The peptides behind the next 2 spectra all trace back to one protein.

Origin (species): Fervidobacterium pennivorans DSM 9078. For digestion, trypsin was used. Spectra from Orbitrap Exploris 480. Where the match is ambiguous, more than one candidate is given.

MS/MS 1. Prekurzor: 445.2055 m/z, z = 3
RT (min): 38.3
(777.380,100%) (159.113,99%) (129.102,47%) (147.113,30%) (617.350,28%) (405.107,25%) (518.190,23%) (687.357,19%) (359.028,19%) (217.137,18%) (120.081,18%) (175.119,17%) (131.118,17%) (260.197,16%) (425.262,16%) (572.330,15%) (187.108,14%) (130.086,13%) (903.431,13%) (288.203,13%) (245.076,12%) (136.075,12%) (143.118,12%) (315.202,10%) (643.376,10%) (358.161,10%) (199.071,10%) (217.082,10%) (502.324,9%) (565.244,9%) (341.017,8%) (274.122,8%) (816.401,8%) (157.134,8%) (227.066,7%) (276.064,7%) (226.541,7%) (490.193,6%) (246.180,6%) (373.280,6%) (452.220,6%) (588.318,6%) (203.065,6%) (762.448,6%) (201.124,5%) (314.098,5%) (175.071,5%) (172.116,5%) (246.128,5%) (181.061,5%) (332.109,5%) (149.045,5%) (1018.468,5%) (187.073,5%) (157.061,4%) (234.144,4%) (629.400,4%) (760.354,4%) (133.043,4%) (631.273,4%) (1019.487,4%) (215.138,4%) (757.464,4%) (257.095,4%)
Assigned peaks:
120.08	immonium F
159.11	a2
175.12	y1
187.11	b2
288.20	y2
314.10	EDS-H2O internal
332.11	EDS internal
425.26	y3
452.22	y7++
565.24	y9-H2O++
572.33	y4
687.36	y5
816.40	y6
903.43	y7
1018.47	y8
Top hit: SVEDSEDFHLR (0.99)

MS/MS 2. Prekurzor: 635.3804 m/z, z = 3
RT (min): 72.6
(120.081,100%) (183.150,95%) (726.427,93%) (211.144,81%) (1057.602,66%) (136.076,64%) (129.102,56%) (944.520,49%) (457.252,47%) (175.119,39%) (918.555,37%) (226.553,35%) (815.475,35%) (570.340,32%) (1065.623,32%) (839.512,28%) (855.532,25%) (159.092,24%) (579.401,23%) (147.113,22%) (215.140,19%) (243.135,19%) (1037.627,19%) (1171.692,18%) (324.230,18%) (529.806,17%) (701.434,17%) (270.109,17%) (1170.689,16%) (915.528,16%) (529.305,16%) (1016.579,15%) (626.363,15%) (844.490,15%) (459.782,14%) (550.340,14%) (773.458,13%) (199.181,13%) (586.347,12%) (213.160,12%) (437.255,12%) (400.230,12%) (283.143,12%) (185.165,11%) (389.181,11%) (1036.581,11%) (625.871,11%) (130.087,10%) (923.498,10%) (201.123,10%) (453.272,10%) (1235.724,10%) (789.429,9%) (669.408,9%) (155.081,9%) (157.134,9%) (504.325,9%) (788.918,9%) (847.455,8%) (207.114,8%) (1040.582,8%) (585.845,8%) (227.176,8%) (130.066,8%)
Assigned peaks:
120.08	immonium F
175.12	y1
185.17	a2
213.16	b2
283.14	PGQ internal
400.23	y3
457.25	y4
459.78	b9++
570.34	y5
579.40	b5
669.41	y6
726.43	y7
839.51	y8
918.56	b9
1037.63	a10
1065.62	b10
1235.72	b12
Top hit: VLRPLPGQGFIGVIGPQR (0.99)

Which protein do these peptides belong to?
Diguanylate cyclase (GGDEF) domain-containing protein (Ferpe_0784, H9UBK8).

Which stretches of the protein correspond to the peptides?
VLRPLPGQGFIGVIGPQR (230-247), SVEDSEDFHLR (360-370).

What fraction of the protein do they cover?
covered=29; length=1316 residues; coverage=2%